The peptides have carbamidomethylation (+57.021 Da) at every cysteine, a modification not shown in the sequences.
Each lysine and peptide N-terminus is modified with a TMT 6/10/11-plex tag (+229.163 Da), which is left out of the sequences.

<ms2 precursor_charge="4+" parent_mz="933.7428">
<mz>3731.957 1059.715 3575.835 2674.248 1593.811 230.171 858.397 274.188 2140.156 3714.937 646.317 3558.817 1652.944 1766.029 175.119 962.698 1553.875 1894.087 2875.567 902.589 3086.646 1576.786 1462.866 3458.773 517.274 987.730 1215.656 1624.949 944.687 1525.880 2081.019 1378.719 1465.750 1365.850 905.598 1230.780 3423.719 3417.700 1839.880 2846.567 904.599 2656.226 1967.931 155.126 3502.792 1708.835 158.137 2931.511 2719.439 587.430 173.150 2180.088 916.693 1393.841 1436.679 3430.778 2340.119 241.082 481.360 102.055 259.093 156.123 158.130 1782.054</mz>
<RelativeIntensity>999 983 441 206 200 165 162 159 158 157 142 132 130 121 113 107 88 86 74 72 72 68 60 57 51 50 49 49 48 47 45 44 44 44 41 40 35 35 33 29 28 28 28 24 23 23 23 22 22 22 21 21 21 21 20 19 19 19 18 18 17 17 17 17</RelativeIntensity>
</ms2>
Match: KKNGNYCVLQMDQSYKPDENEVR - 99%
Mods: only the fixed ones
Elemental formula: C150[13C]16H267N39[15N]4O49S2
Calculated mass: 3730.9582 Da
Precursor error: -4.3 ppm
Share of listed intensity explained: 46%
Cleavages seen: 18 of 22
Protein: Bifunctional purine biosynthesis protein ATIC (ATIC, P31939)
Residues: 357-379
Precursor neutral mass: 3730.942 Da
Order not shown by the fragments: G4-Y6, P17-D18, N20-E21
Labelled peaks: 3731.957: precursor; 2674.248: y20; 1593.811: y11; 230.171: tag ion; 858.397: y7; 274.188: y2; 646.317: y5; 175.119: y1; 3086.646: b18; 1576.786: y11-NH3; 3458.773: b21; 517.274: y4; 1215.656: y8; 944.687: b2; 2081.019: y15; 1378.719: y9; 1465.750: y10; 1839.880: y13; 2656.226: y20-H2O; 1967.931: y14; 1708.835: y12; 587.430: b1; 2180.088: y16; 916.693: a2; 3430.778: a21; 2340.119: y17; 102.055: immonium E

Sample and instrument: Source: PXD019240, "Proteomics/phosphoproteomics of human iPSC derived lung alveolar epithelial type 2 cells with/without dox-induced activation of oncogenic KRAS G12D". The sample was sourced from Homo sapiens. Recorded for this sample: strain: iPSC line with NKX2-1 GFP and SFTPC tdTomato reporters; material: iPSC-derived alveolar epithelial type 2 cells; genotype: doxycycline-inducible KRAS G12D in AAVS1; extract: whole proteome; tmt mix: doxycycline vs vehicle. Proteins were proteolysed with trypsin. Mass spectrometer: Q Exactive HF-X. Charge deconvolution was applied to those fragments whose charge was readable.